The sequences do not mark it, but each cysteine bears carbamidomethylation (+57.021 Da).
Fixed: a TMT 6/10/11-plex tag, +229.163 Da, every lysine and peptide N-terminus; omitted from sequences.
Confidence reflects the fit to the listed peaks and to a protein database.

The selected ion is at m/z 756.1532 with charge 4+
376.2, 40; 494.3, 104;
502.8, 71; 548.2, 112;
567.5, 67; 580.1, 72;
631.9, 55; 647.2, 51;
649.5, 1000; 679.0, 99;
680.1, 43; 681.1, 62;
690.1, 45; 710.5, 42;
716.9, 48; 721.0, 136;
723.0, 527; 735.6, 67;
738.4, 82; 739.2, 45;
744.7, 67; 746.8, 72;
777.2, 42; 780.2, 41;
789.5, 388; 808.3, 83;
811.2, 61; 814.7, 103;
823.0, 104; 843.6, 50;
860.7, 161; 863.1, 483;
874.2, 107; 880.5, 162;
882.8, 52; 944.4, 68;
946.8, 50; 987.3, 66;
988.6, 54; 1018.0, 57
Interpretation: CLQSGVLFQDEAFPPVSHSLGFK, probability 99%
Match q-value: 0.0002
From protein: Calpain-1 catalytic subunit (Capn1, O35350)
Assigned peaks: 376.2 [y1] | 494.3 [b7^2+] | 580.1 [y3] | 649.5 [y10^2+] | 679.0 [y16^3+] | 723.0 [y11^2+] | 744.7 [b11-H2O^2+] | 789.5 [b12^2+] | 823.0 [y13^2+] | 863.1 [b13^2+] | 874.2 [b6] | 880.5 [y14^2+] | 944.4 [y15^2+] | 1018.0 [y16^2+]

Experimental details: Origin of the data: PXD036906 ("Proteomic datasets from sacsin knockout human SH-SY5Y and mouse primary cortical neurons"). Organism of origin: Mus musculus. The digest was prepared with trypsin. Method used for fragmentation: CID. Fragment masses are of low resolution, good to about 0.5 m/z.